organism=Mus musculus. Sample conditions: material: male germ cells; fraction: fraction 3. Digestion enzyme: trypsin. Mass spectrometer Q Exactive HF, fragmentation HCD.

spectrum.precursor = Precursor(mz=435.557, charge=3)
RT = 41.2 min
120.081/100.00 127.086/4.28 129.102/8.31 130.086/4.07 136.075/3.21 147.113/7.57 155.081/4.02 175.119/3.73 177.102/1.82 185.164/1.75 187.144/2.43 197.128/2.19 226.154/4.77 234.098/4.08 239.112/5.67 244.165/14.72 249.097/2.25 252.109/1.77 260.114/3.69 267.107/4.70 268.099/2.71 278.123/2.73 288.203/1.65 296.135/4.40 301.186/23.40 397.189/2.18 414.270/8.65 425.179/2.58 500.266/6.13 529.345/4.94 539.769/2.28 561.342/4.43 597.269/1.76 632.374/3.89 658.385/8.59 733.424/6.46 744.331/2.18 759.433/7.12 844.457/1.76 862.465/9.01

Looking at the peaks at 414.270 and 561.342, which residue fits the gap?
The gap is 147.072, which matches phenylalanine (F), residue mass 147.068.

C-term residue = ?
Lysine [K].

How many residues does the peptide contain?
12 residues.

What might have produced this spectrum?
* FGTHETAFLGPK (near certain)

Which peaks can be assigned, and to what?
120.081 = immonium F | 127.086 = internal-GP-28 | 129.102 = y1-18 | 130.086 = y1-17 | 147.113 = y1 | 155.081 = internal-GP | 177.102 = a2 | 226.154 = y2-18 | 239.112 = internal-TH | 244.165 = y2 | 249.097 = internal-HE-18 | 267.107 = internal-HE | 278.123 = internal-GTH-18 | 296.135 = internal-GTH | 301.186 = y3 | 414.270 = y4 | 425.179 = internal-GTHE | 500.266 = y9^2 | 561.342 = y5 | 632.374 = y6 | 733.424 = y7 | 744.331 = b7 | 844.457 = y8-18 | 862.465 = y8

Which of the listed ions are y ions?
y1, y2, y3, y4, y5, y6, y7, y8 and y9.

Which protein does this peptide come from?
PC4 and SFRS1-interacting protein (Psip1, Q99JF8), residues 45 to 56; it is shared, with other genes numbering 3.